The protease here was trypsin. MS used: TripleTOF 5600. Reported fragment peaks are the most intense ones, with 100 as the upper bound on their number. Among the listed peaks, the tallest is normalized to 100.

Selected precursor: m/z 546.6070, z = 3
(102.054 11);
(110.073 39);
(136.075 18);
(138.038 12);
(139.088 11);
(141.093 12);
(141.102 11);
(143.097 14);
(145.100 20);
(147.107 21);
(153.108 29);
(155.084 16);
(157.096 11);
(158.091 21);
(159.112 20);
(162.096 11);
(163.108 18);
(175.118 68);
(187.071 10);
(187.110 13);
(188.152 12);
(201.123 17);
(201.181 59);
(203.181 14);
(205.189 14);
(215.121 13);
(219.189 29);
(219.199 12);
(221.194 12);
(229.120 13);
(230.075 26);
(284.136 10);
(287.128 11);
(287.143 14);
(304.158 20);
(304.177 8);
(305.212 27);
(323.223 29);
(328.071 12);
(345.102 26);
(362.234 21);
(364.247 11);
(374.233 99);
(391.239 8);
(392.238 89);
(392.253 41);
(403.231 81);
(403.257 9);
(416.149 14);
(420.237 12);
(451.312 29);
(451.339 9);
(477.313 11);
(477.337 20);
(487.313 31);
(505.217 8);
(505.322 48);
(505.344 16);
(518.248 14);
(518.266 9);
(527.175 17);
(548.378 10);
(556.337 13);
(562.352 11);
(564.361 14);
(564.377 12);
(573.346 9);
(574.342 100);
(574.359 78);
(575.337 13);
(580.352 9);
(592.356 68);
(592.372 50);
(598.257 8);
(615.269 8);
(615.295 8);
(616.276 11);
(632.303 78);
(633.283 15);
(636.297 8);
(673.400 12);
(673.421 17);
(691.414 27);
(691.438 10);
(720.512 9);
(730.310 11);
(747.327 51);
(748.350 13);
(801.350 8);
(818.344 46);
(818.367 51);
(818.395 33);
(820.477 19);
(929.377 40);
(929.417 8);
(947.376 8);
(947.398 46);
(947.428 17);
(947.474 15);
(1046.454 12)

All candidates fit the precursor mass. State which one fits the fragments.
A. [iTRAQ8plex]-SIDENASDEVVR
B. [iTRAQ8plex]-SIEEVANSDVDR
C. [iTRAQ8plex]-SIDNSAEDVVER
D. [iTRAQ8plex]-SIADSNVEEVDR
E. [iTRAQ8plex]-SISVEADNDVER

E ([iTRAQ8plex]-SISVEADNDVER). The b and y ion matches total 3 for A, 3 for B, 5 for C, 6 for D and 14 for E.

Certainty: secure, 99%
Labelled peaks: [(175.118, "y1"), (304.158, "y2"), (403.231, "y3"), (518.248, "y4"), (632.303, "y5"), (747.327, "y6"), (818.367, "y7"), (947.398, "y8"), (1046.454, "y9"), (392.238, "b1"), (505.322, "b2"), (592.356, "b3"), (691.438, "b4"), (820.477, "b5"), (158.091, "y1-NH3"), (287.128, "y2-NH3"), (615.269, "y5-NH3"), (730.310, "y6-NH3"), (801.350, "y7-NH3"), (929.377, "y8-H2O"), (615.295, "y11-NH3 2+"), (487.313, "b2-H2O"), (574.342, "b3-H2O"), (673.421, "b4-H2O"), (364.247, "a1"), (477.337, "a2"), (564.361, "a3"), (159.112, "internal-SV-CO"), (187.071, "internal-AD"), (187.110, "internal-SV"), (201.123, "internal-IS"), (229.120, "internal-VE"), (230.075, "internal-DN"), (345.102, "internal-DND"), (102.054, "imm. E"), (305.212, "intact tag"), (575.337, "b3-H2O 13C")]